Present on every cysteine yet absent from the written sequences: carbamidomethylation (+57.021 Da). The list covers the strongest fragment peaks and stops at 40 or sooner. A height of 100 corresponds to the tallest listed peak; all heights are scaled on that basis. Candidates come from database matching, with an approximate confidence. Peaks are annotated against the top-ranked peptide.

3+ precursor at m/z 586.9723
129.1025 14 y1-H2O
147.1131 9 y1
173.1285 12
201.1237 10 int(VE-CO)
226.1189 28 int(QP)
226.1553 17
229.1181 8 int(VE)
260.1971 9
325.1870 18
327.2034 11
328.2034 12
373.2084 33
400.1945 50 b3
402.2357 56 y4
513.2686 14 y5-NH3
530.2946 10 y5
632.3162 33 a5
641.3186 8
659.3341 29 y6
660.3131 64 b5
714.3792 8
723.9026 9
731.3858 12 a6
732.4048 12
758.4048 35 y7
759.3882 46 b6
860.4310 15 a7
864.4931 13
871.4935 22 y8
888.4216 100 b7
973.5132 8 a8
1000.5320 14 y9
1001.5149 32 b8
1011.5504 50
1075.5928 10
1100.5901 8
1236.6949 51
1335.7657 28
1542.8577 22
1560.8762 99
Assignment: RDQPYVEIVEQPASK, almost certain
PTMs: none
Precursor error: +0.1 ppm
Share of listed intensity explained: 59%
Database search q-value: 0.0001
Precursor neutral mass: 1757.895 Da

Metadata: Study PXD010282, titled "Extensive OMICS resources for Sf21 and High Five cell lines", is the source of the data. The study covers Spodoptera frugiperda and Trichoplusia ni. Recorded for this sample: strain: High Five; material: cells; extract: tryptic peptides, high pH reversed-phase prefractionated; method: MaxQuant Andromeda peak list, HCD FTMS. Proteins were proteolysed with trypsin. The peak lists were processed by MaxQuant, which moves fragments of known charge to their 1+ m/z.